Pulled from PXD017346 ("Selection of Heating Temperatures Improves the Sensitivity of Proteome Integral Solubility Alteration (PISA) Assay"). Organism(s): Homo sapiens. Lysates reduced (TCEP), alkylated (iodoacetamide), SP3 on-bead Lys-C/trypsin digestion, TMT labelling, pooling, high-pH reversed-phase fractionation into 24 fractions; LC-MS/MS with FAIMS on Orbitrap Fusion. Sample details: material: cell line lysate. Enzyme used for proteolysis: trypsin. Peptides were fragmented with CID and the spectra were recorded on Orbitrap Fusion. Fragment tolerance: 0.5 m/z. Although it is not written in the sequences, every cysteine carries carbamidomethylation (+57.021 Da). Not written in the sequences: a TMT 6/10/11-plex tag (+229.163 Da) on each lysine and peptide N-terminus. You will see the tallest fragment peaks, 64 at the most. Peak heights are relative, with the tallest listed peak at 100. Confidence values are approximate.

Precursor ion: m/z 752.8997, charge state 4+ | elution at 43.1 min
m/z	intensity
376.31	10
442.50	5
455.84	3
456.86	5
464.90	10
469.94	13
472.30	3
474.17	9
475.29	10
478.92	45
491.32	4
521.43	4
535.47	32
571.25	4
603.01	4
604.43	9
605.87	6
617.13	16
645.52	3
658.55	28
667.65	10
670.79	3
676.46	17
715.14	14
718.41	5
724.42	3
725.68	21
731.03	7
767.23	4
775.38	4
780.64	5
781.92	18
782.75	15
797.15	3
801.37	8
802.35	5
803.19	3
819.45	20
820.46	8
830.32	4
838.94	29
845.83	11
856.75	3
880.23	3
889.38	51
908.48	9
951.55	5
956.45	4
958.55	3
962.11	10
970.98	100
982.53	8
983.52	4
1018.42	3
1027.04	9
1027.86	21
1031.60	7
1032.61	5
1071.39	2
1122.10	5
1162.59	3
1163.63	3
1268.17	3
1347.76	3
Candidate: DD[Dehydrated]EFTHLYTLIVRPDNTYEVK, probability 40% / D[Dehydrated]DEFTHLYTLIVRPDNTYEVK, probability 40% / DDE[Dehydrated]FTHLYTLIVRPDNTYEVK, probability 10%
Protein match: Calreticulin (CALR, P27797)
Residues: 165-185
Fragment matches (best match):
mz,ion
376.31,y(1)
475.29,y(2)
604.43,y(3)
982.53,y(6)
725.68,y(10)++
781.92,y(11)++
838.94,y(12)++
889.38,y(13)++
970.98,y(14)++
1027.04,y(15)++
571.25,b(3)
718.41,b(4)
819.45,b(5)
478.92,b(6)++
535.47,b(7)++
617.13,b(8)++
667.65,b(9)++
780.64,b(11)++
908.48,b(13)++
845.83,b(19)+++
801.37,b(5)-H2O
715.14,b(10)-H2O++
802.35,b(5)-H2O iso1
820.46,b(5) iso1
983.52,y(6) iso1